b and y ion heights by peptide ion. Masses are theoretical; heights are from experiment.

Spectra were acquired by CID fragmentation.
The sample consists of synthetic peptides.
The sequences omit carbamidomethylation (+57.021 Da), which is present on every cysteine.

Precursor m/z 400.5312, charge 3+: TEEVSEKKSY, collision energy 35
182.081(1) y1
199.108(1) y3++
231.098(17) b2
263.155(1) y4++
269.113(1) y2
327.676(1) y5++
360.140(1) b3
371.193(5) y6++
397.208(1) y3
420.727(12) y7++
459.209(1) b4
466.240(1) b8++
485.248(100) y8++
509.756(1) b9++
525.303(1) y4
546.241(1) b5
549.769(37) y9++
654.346(1) y5
675.283(1) b6
741.378(2) y6
803.378(1) b7
840.446(1) y7
931.473(1) b8
969.489(1) y8

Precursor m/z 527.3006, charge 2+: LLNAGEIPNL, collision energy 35
227.175(2) b2
246.145(2) y2
341.218(3) b3
343.198(100) y3
412.255(7) b4
456.282(55) y4
469.277(3) b5
585.324(1) y5
598.320(49) b6
642.346(4) y6
711.404(94) b7
713.383(7) y7
808.456(6) b8
827.426(3) y8
922.499(12) b9
940.510(2) y9

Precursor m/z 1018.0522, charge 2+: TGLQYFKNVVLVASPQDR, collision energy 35
290.146(1) y2
400.219(4) b4
418.204(1) y3
515.257(30) y4
526.282(1) b9++
542.311(1) y10++
563.282(12) b5
575.816(1) b10++
599.333(2) y11++
602.289(55) y5
632.358(1) b11++
663.380(2) y12++
673.326(96) y6
681.893(1) b12++
710.351(16) b6
717.411(1) b13++
772.395(68) y7
809.454(1) b15++
818.446(9) y14++
838.446(12) b7
882.476(11) y15++
885.479(81) y8
930.996(3) b17++
939.018(13) y16++
952.489(15) b8
967.528(7) y17++
984.547(84) y9
1051.557(30) b9
1083.616(38) y10
1150.625(32) b10
1197.659(100) y11
1263.710(30) b11
1325.754(56) y12
1362.778(41) b12
1433.815(31) b13
1472.822(44) y13
1520.847(16) b14
1617.900(1) b15
1635.885(19) y14
1745.958(1) b16
1763.944(2) y15
1860.985(21) b17

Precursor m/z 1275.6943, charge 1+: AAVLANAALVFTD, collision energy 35
382.161(1) y3
426.271(1) b5
481.229(1) y4
540.314(2) b6
594.313(10) y5
611.351(4) b7
665.350(8) y6
682.388(6) b8
736.388(2) y7
795.472(34) b9
850.430(1) y8
894.541(100) b10
1034.552(1) y10
1041.609(50) b11
1142.657(39) b12

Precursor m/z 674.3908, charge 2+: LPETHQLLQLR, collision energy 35
211.144(2) b2
288.203(8) y2
289.650(3) b5++
340.187(5) b3
410.222(2) b7++
416.262(15) y3
441.234(4) b4
454.277(12) y7++
504.801(15) y8++
529.346(22) y4
530.793(6) b9++
569.322(13) y9++
578.293(9) b5
587.335(3) b10++
617.849(100) y10++
642.430(64) y5
706.352(8) b6
770.488(30) y6
819.436(11) b7
907.547(22) y7
932.520(9) b8
1008.595(20) y8
1060.579(6) b9
1137.637(10) y9
1173.663(9) b10
1234.690(3) y10

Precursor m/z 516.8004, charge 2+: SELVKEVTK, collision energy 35
147.113(1) y1
217.082(44) b2
248.160(8) y2
279.168(1) b5++
302.687(3) y5++
330.166(45) b3
347.229(13) y3
352.221(1) y6++
393.224(1) b7++
408.763(100) y7++
429.234(12) b4
443.748(1) b8++
473.284(9) y8++
476.271(22) y4
557.329(4) b5
604.366(74) y5
686.372(14) b6
703.435(67) y6
785.440(15) b7
816.519(56) y7
886.488(15) b8
945.562(1) y8

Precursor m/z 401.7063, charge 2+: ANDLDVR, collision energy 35
175.119(15) y1
186.087(34) b2
251.653(1) y4++
274.187(59) y2
301.114(33) b3
309.166(3) y5++
366.188(14) y6++
389.214(94) y3
414.198(8) b4
502.298(43) y4
529.225(32) b5
617.325(100) y5
628.294(5) b6
731.368(4) y6

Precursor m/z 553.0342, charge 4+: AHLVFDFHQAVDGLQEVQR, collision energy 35
175.119(5) y1
201.627(1) y3++
209.103(1) b2
211.132(1) b4++
266.148(3) y4++
303.178(19) y2
323.164(1) b8+++
330.177(30) y5++
342.179(1) b6++
365.851(1) b9+++
386.719(2) y6++
389.530(1) b10+++
402.246(37) y3
415.230(1) y7++
415.713(1) b7++
421.256(1) b4
422.552(3) b11+++
460.572(1) y12+++
472.743(1) y8++
479.902(10) b13+++
484.243(1) b8++
509.595(4) y13+++
517.597(39) b14+++
522.278(2) y9++
531.289(72) y4
548.272(1) b9++
557.796(1) y10++
560.283(15) b15+++
568.324(1) b5
583.791(10) b10++
629.983(2) y16+++
633.325(16) b11++
659.347(44) y5
667.678(3) y17+++
679.006(5) b18+++
683.351(6) b6
690.355(25) y12++
690.838(25) b12++
713.364(2) y18+++
719.349(100) b13++
772.431(4) y6
775.891(90) b14++
821.403(1) y14++
829.453(1) y7
839.920(23) b15++
894.937(1) y15++
904.442(24) b16++
944.471(1) y16++
944.480(1) y8
953.976(1) b17++
967.478(1) b8
1018.005(1) b18++
1043.548(1) y9
1069.542(1) y18++
1095.537(1) b9
1114.585(1) y10
1166.574(1) b10
1265.643(1) b11
1380.670(1) b12
1437.691(1) b13
1550.775(1) b14